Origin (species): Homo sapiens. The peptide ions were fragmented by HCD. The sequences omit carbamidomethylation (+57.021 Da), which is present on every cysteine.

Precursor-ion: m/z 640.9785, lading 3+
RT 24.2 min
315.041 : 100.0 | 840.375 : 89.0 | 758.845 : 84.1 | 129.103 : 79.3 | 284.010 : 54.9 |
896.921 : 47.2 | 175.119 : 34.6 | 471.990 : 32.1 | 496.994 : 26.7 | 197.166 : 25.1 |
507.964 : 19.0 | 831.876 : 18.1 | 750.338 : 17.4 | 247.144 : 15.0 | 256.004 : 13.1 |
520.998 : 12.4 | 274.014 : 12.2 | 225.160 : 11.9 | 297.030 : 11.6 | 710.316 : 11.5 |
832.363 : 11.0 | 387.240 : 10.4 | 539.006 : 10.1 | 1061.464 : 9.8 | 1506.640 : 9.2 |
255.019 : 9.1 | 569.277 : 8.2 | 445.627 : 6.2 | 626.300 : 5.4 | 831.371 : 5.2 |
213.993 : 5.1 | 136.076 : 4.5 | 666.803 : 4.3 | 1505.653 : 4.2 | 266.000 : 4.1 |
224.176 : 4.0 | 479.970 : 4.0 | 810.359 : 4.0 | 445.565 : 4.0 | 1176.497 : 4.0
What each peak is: 175.12 [y1+ +R]; 569.28 [y4+ +HQE]; 1061.46 [y8+]; 1176.50 [y9+ +D]; 666.80 [y10++ +R]; 710.32 [y11++ +S]; 758.85 [y12++ +P]; 840.38 [y13++ +Y]; 896.92 [y14++ +I]; 750.34 [y12-NH3++]; 831.37 [y13-H2O++]; 224.18 [b2-H2O+]; 225.16 [b2-NH3+]; 387.24 [b3-H2O+]; 136.08 [imm(Y)]
Proposed peptide: KIYPSRDEYEAHQER (high, 99%)
Modifications: none
Monoisotopic mass: 1919.9126 Da
Mass error: +0.6 ppm
Share of listed intensity explained: 41%
Bond coverage: 9 of 14
From protein: E3 ubiquitin-protein ligase RING2 (RNF2, Q99496)
Taxon: Homo sapiens
Observed mass: 1919.914 Da
Order not shown by the fragments: E8-A11, H12-E14